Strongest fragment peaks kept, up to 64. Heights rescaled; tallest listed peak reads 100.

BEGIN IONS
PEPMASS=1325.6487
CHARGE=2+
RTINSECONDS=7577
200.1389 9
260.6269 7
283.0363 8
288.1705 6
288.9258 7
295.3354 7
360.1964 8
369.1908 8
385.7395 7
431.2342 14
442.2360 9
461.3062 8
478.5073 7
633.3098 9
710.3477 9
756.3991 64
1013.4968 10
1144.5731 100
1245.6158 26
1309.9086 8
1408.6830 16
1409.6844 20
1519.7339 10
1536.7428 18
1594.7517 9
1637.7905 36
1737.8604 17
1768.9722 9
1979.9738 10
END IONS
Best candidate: NLLENSGWVTQYTPYQPEVAQGR
Estimated probability: 90%
Modifications: none
Molecular formula: C118H176N32O38
Calculated monoisotopic mass: 2649.2823 Da
Share of listed intensity explained: 72%
Cleavages seen: 9 of 22
Protein match: Glycine cleavage system P protein (GLDC, A0A671UIU6)
Residues: 163-185
Species: Sparus aurata
Residues the ladder does not order: N1-S6, G7-V9, P14-Q16, P17-V19, Q21-R23
Ion assignments: 1144.57 -> y10 | 756.40 -> y7 | 1637.79 -> y14 | 1245.62 -> y11 | 1409.68 -> y12 iso1 | 1536.74 -> y13 | 1408.68 -> y12 | 431.23 -> y4 | 1013.50 -> b9 | 1979.97 -> y17 | 200.14 -> a2 | 710.35 -> b7-18 | 360.20 -> y3

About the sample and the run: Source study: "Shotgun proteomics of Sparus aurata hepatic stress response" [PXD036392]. The sample material stems from Sparus aurata. The proteins were cleaved with trypsin. The mass spectrometer was Q Exactive.